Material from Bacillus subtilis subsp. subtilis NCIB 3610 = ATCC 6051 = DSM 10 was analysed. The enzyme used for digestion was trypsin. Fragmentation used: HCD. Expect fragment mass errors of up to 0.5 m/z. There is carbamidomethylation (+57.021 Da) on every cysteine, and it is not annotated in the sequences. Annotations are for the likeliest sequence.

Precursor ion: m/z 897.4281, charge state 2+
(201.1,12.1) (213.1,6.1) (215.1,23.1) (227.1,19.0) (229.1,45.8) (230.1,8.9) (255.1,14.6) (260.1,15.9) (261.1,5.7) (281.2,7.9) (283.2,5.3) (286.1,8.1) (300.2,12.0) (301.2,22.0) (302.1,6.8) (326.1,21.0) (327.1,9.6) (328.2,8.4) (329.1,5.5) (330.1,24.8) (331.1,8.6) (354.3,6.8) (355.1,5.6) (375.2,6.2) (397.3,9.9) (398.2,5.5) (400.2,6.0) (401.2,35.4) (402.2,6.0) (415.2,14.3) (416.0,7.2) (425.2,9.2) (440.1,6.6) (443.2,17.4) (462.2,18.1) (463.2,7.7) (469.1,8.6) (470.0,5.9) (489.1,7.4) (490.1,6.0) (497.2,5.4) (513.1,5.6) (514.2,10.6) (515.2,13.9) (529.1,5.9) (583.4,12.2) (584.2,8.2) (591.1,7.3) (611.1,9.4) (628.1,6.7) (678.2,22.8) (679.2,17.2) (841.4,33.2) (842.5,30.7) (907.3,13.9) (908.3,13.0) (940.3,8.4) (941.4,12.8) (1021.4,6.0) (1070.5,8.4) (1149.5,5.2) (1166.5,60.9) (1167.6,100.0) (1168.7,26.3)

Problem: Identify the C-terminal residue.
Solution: It is lysine (K).

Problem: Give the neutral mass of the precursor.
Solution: Mass (neutral) 1792.842 Da, computed as (m/z − 1.00728) × 2.

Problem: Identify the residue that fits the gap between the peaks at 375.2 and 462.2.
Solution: For a gap of 87.0, the match is serine (S), with residue mass 87.0.

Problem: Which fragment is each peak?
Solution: 201.1 a2, 229.1 b2, 260.1 y2, 300.2 a3, 328.2 b3, 375.2 y3, 415.2 a4, 425.2 b4-18, 443.2 b4, 462.2 y4, 463.2 y4 isotope, 497.2 b5-17, 514.2 b5, 591.1 y5, 628.1 b6, 678.2 y6, 841.4 y7, 940.3 y8, 1149.5 y10-17, 1166.5 y10

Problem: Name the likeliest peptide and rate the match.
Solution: IDVDANPEVYSESDIK
P(correct): 99%

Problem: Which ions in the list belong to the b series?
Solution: b2, b3, b4, b5 and b6.

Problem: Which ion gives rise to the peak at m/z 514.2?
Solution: The peak at m/z 514.2 belongs to b5, i.e. the first 5 residues (IDVDA), charge 1+.